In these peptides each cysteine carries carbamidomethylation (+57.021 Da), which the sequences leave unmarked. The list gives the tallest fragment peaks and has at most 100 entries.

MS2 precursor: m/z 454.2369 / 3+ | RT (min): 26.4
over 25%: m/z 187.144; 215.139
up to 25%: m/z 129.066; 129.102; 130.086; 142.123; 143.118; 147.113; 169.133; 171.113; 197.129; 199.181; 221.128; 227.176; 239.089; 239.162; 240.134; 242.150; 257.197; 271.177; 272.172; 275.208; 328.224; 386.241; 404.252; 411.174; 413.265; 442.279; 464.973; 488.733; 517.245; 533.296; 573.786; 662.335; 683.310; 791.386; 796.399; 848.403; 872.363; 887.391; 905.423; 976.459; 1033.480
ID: TLLGAGGEEEEKK - almost certain
Elemental formula: C57H97N15O23
Calculated monoisotopic mass: 1359.6882 Da
Error: +0.5 ppm
Matched intensity: 83%
Stretches of unproven order: T1-L2
Peak labels:
129.066: int GA
129.102: y1-H2O
130.086: y1-NH3
143.118: int LG-CO
147.113: y1
171.113: int LG
187.144: a2
197.129: b2-H2O
199.181: int LL-CO
215.139: b2
227.176: int LL
242.150: int LGA
257.197: y2-H2O
275.208: y2
328.224: b3
386.241: y3-H2O
404.252: y3
488.733: y9++
517.245: y10++
533.296: y4
573.786: y11++
662.335: y5
791.386: y6
848.403: y7
905.423: y8
976.459: y9
1033.480: y10

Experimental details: The origin of the sample is Homo sapiens. Fragmentation: HCD.